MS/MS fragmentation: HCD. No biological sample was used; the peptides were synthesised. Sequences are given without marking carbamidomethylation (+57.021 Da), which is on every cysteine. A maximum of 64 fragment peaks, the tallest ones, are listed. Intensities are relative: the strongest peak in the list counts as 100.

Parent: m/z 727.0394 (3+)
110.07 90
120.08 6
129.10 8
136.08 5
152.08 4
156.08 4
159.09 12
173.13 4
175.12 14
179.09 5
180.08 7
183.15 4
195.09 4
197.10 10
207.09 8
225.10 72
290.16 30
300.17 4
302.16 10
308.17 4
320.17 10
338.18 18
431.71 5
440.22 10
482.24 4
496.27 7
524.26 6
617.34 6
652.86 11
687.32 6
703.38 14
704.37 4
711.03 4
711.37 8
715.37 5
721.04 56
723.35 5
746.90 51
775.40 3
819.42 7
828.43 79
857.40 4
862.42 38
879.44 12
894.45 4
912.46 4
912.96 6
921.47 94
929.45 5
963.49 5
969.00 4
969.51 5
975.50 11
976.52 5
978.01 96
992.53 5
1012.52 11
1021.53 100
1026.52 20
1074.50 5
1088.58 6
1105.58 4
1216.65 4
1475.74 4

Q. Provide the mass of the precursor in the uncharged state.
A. It comes to 2178.096 Da, via (m/z − 1.00728) × 3.

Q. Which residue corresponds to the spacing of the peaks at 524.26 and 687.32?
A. A gap of 163.06 fits tyrosine (Y), residue mass 163.06.

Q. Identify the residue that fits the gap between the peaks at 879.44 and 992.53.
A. That is a gap of 113.09, so it matches leucine or isoleucine (L/I) (residue mass 113.08).

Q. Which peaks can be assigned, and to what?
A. y(1) = 175.12, y(4) = 482.24, y(8) = 879.44, y(8) 2+ = 440.22, y(9) = 992.53, y(11) 2+ = 617.34, y(12) 2+ = 652.86, y(13) 2+ = 703.38, y(14) 2+ = 746.90, y(15) 2+ = 828.43, y(17) 2+ = 978.01, y(18) 2+ = 1021.53, b(2) = 225.10, b(3) = 338.18, b(4) = 524.26, b(5) = 687.32, b(9) = 1074.50, b(17) 2+ = 921.47, y(8)-NH3 = 862.42, y(8)-NH3 2+ = 431.71, y(9)-NH3 = 975.50, y(10)-NH3 = 1088.58, y(11)-NH3 = 1216.65, y(15)-H2O 2+ = 819.42, y(17)-H2O 2+ = 969.00, y(18)-H2O 2+ = 1012.52, b(2)-H2O = 207.09, b(3)-H2O = 320.17, b(17)-H2O 2+ = 912.46, b(17)-NH3 2+ = 912.96, a(2) = 197.10, a(4) = 496.27, precursor-H2O 3+ = 721.04, LW internal = 300.17, imm(H) = 110.07, imm(Y) = 136.08, imm(W) = 159.09, y(17)-H2O 2+ 13C = 969.51

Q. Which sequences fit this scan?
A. HSLWYSTAQILPGSRGSYR (0.99)

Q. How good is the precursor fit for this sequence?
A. Against the calculated m/z of 727.0396, the error is -0.3 ppm.

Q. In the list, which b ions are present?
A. b2, b3, b4, b5, b9 and b17.

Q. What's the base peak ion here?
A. The ion observed at m/z 1021.53 is y(18) 2+. It represents the last 18 residues (SLWYSTAQILPGSRGSYR), charge 2+.